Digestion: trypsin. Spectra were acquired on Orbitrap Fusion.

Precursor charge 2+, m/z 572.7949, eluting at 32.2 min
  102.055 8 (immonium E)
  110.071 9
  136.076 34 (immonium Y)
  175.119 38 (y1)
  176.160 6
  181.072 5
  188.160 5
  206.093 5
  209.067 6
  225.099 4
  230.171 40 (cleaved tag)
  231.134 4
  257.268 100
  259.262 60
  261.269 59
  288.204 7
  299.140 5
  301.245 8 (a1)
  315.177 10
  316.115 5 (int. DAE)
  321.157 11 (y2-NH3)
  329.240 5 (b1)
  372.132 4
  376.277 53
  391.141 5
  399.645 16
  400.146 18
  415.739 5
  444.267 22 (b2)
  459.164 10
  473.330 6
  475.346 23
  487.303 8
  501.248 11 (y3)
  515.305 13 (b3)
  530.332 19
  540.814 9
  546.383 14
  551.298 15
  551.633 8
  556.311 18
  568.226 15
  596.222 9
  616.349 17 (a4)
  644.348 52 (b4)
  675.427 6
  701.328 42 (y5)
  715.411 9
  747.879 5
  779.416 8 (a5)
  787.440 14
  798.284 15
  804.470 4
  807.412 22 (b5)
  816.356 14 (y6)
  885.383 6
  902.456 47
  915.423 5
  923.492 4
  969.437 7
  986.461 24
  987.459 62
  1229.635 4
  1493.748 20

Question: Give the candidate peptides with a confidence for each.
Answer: [TMT6plex]-VDAEYYR [99%]

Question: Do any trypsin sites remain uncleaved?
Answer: No missed sites.

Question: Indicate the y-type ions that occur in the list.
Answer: y1, y3, y5 and y6.

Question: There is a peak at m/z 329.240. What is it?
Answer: That peak, m/z 329.240, is b1: the first residue (V), charge 1+.

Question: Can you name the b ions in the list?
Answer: b1, b2, b3, b4 and b5.